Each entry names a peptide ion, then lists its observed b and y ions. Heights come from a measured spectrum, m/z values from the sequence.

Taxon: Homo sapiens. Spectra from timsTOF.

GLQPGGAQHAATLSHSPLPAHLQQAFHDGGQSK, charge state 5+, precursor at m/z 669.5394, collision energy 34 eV
296.14 (47) [y6^2]
396.22 (42) [b4]
476.25 (61) [y5]
581.30 (69) [b7]
591.27 (54) [y6]
645.33 (47) [b14^2]
658.32 (68) [y12^2]
726.85 (83) [y13^2]
728.33 (53) [y7]
762.37 (100) [y14^2]
810.90 (88) [y15^2]
867.44 (35) [y16^2]
875.40 (25) [y8]
910.97 (24) [b19^2]
915.97 (44) [y17^2]
917.46 (48) [b10]
946.44 (33) [y9]
946.49 (24) [b20^2]
1028.01 (84) [y19^2]
1074.50 (16) [y10]
1202.55 (38) [y11]

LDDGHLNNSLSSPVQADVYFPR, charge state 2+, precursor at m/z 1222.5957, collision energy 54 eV
419.24 (91) [y3]
538.23 (91) [b5]
582.30 (100) [y4]
681.37 (67) [y5]
879.40 (58) [b8]
966.43 (48) [b9]
1365.68 (51) [y12]

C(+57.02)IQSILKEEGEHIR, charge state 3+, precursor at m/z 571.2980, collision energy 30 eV
274.12 (61) [b2]
288.20 (38) [y2]
402.18 (33) [b3]
425.26 (40) [y3]
435.21 (55) [y7^2]
499.26 (54) [y8^2]
555.80 (43) [y9^2]
602.30 (42) [b5]
611.33 (44) [y5]
655.86 (100) [y11^2]
715.38 (30) [b6]
719.89 (51) [y12^2]
740.37 (65) [y6]
869.41 (40) [y7]
997.51 (13) [y8]
1110.59 (28) [y9]

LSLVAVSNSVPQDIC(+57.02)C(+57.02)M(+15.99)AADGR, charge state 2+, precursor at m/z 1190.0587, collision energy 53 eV
484.31 (82) [b5]
583.38 (82) [b6]
670.41 (43) [b7]
871.49 (58) [b9]
970.56 (87) [b10]
1184.45 (85) [y10]
1409.56 (100) [y12]

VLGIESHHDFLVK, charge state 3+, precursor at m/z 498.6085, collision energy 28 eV
359.27 (47) [y3]
448.24 (57) [y7^2]
491.76 (22) [y8^2]
506.33 (68) [y4]
556.28 (54) [y9^2]
568.28 (28) [b10^2]
612.82 (81) [y10^2]
621.36 (83) [y5]
641.33 (100) [y11^2]
697.88 (50) [y12^2]
758.42 (51) [y6]
895.48 (38) [y7]
982.51 (14) [y8]
1111.55 (14) [y9]
1224.64 (41) [y10]

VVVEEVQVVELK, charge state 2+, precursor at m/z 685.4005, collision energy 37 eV
298.21 (45) [b3]
389.24 (24) [y3]
427.26 (48) [b4]
488.31 (100) [y4]
556.30 (15) [b5]
587.38 (37) [y5]
655.37 (45) [b6]
715.43 (7) [y6]
814.50 (70) [y7]
943.55 (31) [y8]
1072.59 (7) [y9]
1171.66 (63) [y10]